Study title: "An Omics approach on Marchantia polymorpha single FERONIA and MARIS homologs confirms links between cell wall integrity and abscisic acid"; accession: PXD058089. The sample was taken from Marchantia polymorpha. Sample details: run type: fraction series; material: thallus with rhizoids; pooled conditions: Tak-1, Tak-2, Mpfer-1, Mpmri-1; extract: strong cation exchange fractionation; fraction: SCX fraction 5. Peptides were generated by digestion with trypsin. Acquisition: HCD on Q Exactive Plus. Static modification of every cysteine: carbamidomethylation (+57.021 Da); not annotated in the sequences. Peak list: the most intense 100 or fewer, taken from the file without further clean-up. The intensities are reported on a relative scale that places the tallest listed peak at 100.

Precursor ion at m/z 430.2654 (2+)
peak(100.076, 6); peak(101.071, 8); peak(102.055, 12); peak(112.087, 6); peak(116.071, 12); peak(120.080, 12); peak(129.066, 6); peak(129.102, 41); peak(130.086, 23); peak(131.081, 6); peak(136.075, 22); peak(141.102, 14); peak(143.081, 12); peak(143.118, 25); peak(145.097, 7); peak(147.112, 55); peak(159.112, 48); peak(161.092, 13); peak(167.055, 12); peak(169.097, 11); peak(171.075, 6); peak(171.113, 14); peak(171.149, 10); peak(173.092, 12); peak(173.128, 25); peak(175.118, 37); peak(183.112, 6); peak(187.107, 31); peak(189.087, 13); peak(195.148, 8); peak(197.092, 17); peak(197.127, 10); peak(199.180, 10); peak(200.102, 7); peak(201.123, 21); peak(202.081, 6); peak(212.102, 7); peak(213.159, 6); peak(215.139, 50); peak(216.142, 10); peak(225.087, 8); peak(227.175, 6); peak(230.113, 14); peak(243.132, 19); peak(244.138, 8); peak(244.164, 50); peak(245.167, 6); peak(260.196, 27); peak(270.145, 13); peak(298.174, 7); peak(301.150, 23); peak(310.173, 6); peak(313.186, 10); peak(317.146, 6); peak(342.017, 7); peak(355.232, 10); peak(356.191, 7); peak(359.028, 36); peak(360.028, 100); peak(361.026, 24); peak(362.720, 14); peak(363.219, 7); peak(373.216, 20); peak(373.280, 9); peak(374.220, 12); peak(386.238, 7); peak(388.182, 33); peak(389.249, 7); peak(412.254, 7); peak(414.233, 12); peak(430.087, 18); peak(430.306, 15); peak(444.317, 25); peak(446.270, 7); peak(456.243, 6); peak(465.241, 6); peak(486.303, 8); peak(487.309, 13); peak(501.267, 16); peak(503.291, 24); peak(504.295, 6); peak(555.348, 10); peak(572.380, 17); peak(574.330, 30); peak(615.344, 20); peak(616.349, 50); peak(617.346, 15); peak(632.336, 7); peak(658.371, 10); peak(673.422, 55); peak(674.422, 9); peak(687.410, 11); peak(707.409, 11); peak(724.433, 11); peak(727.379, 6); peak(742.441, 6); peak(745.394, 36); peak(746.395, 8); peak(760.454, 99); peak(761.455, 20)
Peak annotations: 147.11: y_1 +K, 260.20: y_2 +L, 373.28: y_3 +I, 444.32: y_4 +A, 572.38: y_5 +Q, 673.42: y_6 +T, 760.45: y_7 +S, 187.11: b_2 +VS, 129.10: y_1-H2O, 130.09: y_1-NH3, 555.35: y_5-NH3, 742.44: y_7-H2O, 169.10: b_2-H2O, 270.15: b_3-H2O, 159.11: a_2, 301.15: internal TQA, 313.19: internal QAI, 317.15: internal STQ, 388.18: internal STQA, 414.23: internal TQAI, 101.07: imm. Q, 674.42: y_6 M+1, 761.46: y_7 M+1
Peptide call: VSTQAILK
Probability: 0.99
Elemental formula: C38H70N10O12
Calculated mass: 858.5175 Da
Cleavages seen: 7 of 7
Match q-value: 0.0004
Source protein: Uncharacterized protein (AXG93_1712s1590, A0A176VYV2)
Position in protein: 273-280
Species: Marchantia polymorpha
Measured neutral mass: 858.516 Da
Order not fixed by the main ion series: none